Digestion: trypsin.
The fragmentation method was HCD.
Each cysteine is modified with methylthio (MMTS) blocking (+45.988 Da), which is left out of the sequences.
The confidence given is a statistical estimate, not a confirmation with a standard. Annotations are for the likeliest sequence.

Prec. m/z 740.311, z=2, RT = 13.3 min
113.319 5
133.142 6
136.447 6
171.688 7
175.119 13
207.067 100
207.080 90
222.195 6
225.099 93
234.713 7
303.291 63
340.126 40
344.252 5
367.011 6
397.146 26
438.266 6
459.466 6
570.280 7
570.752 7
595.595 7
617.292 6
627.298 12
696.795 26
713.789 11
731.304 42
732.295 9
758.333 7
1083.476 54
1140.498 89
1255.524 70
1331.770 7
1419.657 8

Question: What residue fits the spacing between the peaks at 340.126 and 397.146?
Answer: Peak-to-peak difference 57.020; matches glycine (G), residue mass 57.021.

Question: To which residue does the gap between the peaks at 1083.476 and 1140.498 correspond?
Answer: The residue matching the gap of 57.022 is glycine (G), residue mass 57.021.

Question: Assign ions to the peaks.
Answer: 175.119 [y1], 570.280 [y6], 627.298 [y7], 758.333 [y8], 1083.476 [y12], 1140.498 [y13], 570.752 [y13²⁺], 1255.524 [y14], 696.795 [y15²⁺], 225.099 [b2], 340.126 [b3], 397.146 [b4], 731.304 [prec-H2O²⁺]

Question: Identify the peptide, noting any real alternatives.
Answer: SHDGPGGNMGGSGGHR - confident, 99%

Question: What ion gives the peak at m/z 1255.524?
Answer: The peak at m/z 1255.524 belongs to y14, i.e. the last 14 residues (DGPGGNMGGSGGHR), charge 1+.

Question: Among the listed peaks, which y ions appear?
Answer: y1, y6, y7, y8, y12, y13, y14 and y15.

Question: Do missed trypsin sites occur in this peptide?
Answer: It has none.

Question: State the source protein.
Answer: Serine/threonine-protein phosphatase 1 regulatory subunit 10 (Ppp1r10, Q80W00), residues 781 to 796.